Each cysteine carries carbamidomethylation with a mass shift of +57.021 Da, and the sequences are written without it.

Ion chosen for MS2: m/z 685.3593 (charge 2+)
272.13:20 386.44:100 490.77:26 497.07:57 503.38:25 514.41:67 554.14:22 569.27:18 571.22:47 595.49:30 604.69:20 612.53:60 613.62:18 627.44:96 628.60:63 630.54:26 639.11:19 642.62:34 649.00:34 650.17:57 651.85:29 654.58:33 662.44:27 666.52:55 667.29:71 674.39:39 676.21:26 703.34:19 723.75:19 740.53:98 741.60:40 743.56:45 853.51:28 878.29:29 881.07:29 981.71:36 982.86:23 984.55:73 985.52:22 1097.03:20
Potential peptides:
#1 N(deam)GTDQILLQNPR | 90%
#2 NGTDQ(deam)ILLQNPR | 10%
Modifications: deamidation on N1 | Theoretical neutral mass: 1368.6997 Da | Precursor mass error: +3.1 ppm | Precursor neutral mass: 1368.704 Da
Explained peaks under the best match:
272.13,y2
386.44,y3
514.41,y4
627.44,y5
676.21,prec-H2O++
740.53,y6
741.60,y6 isotope
743.56,b7
853.51,y7
981.71,y8
982.86,y8 isotope
984.55,b9
985.52,b9 isotope

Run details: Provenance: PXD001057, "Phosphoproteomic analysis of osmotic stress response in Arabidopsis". In terms of species, the sample is from Arabidopsis thaliana. Conditions of this sample: strain: Columbia-0; genotype: wild type; time: 10 d growth, 5 min treatment; medium: modified Murashige and Skoog liquid medium with 1% sucrose; extract: soluble fraction, phosphopeptides enriched by TiO2; fraction: SCX fraction 6. Instrument = LTQ Orbitrap. Fragments were measured at unit resolution, so match them within 0.5 m/z.